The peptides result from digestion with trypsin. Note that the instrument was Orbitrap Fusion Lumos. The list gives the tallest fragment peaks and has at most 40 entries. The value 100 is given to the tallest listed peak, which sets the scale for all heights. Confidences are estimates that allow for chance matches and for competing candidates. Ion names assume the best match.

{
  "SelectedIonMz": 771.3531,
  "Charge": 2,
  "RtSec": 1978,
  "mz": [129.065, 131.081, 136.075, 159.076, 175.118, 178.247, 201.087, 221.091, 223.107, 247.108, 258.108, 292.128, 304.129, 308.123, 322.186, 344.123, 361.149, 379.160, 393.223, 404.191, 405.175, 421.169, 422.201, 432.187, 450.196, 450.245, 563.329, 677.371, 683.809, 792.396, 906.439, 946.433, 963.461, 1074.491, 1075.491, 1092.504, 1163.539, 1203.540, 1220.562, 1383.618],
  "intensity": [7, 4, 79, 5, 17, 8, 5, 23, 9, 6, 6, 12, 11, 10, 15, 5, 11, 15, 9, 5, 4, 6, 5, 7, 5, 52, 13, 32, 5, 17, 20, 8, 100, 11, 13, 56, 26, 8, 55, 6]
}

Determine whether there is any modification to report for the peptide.
Yes, specifically deamidation on Q6.

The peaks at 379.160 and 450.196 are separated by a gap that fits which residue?
The distance between the peaks is 71.036, which fits the residue mass of alanine (A), 71.037.

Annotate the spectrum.
- y1, 175.118
- y2, 322.186
- y3, 393.223
- y4, 450.245
- y5, 563.329
- y6, 677.371
- y7, 792.396
- y8, 906.439
- y9, 963.461
- y10, 1092.504
- y11, 1163.539
- y12, 1220.562
- y13, 1383.618
- b2, 159.076
- b4, 379.160
- b5, 450.196
- y9-NH3, 946.433
- y10-H2O, 1074.491
- y12-NH3, 1203.540
- y13-NH3++, 683.809
- b3-H2O, 304.129
- b4-H2O, 361.149
- b5-H2O, 432.187
- a2, 131.081
- a5, 422.201
- GA internal, 129.065
- AQ[Deamidated] internal, 201.087
- YG internal, 221.091
- GAQ[Deamidated] internal, 258.108
- YGA internal, 292.128
- SYG internal, 308.123
- YGAQ[Deamidated] internal, 421.169
- imm(Y), 136.075
- y10-H2O M+1, 1075.491

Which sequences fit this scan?
1. ASYGAQ[Deamidated]GNDNIGAFR: secure

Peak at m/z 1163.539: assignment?
It is y11 at m/z 1163.539: the last 11 residues (AQGNDNIGAFR), charge 1+.

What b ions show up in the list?
b2, b4 and b5.

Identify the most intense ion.
The ion observed at m/z 963.461 is y9. It represents the last 9 residues (GNDNIGAFR), charge 1+.

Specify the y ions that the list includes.
y1, y2, y3, y4, y5, y6, y7, y8, y9, y10, y11, y12 and y13.